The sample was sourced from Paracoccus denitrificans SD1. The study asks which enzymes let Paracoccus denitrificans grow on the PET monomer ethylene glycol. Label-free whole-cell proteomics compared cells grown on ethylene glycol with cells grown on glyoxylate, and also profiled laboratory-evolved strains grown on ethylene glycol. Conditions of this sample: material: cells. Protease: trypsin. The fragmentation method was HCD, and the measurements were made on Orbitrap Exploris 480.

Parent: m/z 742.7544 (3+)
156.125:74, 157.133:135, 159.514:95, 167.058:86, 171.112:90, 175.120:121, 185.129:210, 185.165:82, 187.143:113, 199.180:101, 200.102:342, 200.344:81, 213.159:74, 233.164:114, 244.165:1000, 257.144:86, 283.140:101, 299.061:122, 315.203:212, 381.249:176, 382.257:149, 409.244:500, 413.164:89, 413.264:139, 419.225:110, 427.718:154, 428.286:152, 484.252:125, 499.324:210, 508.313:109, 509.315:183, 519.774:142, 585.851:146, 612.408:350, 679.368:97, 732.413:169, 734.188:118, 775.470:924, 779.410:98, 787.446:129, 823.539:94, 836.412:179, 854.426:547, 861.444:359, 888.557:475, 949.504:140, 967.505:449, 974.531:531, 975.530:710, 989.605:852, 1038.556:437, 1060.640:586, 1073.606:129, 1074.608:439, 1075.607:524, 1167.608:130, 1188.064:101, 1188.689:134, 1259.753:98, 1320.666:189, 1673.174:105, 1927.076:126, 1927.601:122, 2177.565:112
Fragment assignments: 244.17 y2, 775.47 y7, 989.61 y9, 1060.64 y10, 854.43 b9, 888.56 y8, 967.51 b10, 1038.56 b11, 612.41 y6, 200.10 AQ internal, 315.20 y3, 185.13 LA internal, 499.32 y5, 1320.67 b14-H2O, 836.41 b9-H2O, 428.29 y4, 585.85 y11-H2O^2+, 949.50 b10-H2O, 157.13 LA-CO internal, 1188.69 y11, 171.11 b2, 413.16 PEGE internal
Match: LGSPEGELALAQATIYLALAPK (prob. 90%)
Theoretical neutral mass: 2225.2307 Da | Explained intensity: 52% | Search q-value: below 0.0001 | Source protein: Replication-associated recombination protein A (Pden_0788, A1B056) | Location: 320-341 | Observed mass: 2225.241 Da | Stretches of unproven order: L1-G2, S3-A9, P21-K22